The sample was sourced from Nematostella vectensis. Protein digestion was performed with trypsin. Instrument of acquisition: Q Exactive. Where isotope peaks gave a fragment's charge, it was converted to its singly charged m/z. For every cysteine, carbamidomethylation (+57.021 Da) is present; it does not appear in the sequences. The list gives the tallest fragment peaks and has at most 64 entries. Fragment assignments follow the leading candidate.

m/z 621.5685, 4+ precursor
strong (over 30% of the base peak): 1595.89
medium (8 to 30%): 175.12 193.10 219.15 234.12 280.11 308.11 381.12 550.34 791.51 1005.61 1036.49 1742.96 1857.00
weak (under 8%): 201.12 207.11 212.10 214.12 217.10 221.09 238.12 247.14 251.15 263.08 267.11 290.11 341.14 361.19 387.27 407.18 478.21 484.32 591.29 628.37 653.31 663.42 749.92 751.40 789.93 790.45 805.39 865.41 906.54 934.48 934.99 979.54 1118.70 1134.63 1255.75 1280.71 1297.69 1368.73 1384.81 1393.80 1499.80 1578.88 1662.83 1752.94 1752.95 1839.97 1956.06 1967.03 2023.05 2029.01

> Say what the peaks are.
175.12: y1
193.10: a2
212.10: int PN
214.12: int VN
219.15: int FV-28
221.09: b2
247.14: int FV
251.15: int HI
280.11: int CF-28
308.11: int CF
341.14: int PNE
361.19: int FVN
381.12: b3
387.27: y3
407.18: int CFV
478.21: int PNEH
550.34: y4
591.29: int PNEHI
628.37: y10^2+
663.42: y5
749.92: y12^2+
789.93: y13-17^2+
791.51: y6
906.54: y7
1005.61: y8
1118.70: y9
1255.75: y10
1384.81: y11
1578.88: y13-17
1595.89: y13
1742.96: y14
1839.97: y15-17
1857.00: y15
1956.06: y16

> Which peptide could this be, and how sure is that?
{"GYCFVNFPNEHIVDKLYLVR": "99%"}

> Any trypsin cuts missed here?
It contains 1, located after K15.

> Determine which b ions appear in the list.
b2 and b3.